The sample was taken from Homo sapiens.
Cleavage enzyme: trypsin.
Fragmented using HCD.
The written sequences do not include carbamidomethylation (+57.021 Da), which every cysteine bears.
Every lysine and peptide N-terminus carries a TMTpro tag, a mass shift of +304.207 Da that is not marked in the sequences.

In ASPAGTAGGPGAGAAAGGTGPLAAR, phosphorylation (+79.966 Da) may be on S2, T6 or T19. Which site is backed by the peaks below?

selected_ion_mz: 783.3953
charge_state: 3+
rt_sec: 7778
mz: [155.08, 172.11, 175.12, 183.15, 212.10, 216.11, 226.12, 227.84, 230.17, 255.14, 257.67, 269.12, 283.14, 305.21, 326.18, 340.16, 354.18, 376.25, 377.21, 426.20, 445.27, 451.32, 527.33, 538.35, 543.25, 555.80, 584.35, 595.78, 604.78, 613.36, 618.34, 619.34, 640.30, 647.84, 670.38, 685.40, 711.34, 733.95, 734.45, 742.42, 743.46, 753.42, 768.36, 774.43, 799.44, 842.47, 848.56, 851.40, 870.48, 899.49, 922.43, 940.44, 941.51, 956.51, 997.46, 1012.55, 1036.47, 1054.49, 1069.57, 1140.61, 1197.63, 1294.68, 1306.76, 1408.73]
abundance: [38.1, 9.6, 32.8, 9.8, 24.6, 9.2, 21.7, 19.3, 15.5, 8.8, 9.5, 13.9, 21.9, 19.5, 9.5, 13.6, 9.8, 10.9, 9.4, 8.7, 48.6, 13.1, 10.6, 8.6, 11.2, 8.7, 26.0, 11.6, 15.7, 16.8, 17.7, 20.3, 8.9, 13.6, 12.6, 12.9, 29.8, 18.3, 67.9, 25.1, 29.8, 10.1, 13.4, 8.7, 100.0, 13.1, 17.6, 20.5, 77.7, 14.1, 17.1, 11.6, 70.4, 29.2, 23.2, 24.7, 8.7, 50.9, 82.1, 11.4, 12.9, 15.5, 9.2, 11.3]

With the modification on S2 there is a fit to b2 at 543.25, b4 at 711.34 and b5 at 768.36; with it on T6 there is not. A fit to y9 at 799.44, y10 at 870.48 and y13 at 1069.57 is obtained with S2 and not with T19. Answer: S2 (AS(+79.97)PAGTAGGPGAGAAAGGTGPLAAR).

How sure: 99%
Assignments: internal GP = 155.08, y1 = 175.12, internal GGP = 212.10, internal PAG = 226.12, internal GGPG = 269.12, internal AGGP = 283.14, cleaved tag = 305.21, internal PGAGA = 354.18, b1 = 376.25, b2-H3PO4 = 445.27, y5 = 527.33, b2 = 543.25, y6 = 584.35, b4-H3PO4 = 613.36, b3 = 640.30, y16++ = 647.84, b5-H3PO4 = 670.38, y7 = 685.40, b4 = 711.34, y8 = 742.42, b5 = 768.36, y9 = 799.44, b7-H3PO4 = 842.47, b6-H2O = 851.40, y10 = 870.48, b8-H3PO4 = 899.49, b7-H2O = 922.43, b7 = 940.44, y11 = 941.51, b9-H3PO4 = 956.51, b8 = 997.46, y12 = 1012.55, b9-H2O = 1036.47, b9 = 1054.49, y13 = 1069.57, y14 = 1140.61, y15 = 1197.63, y16 = 1294.68, y18 = 1408.73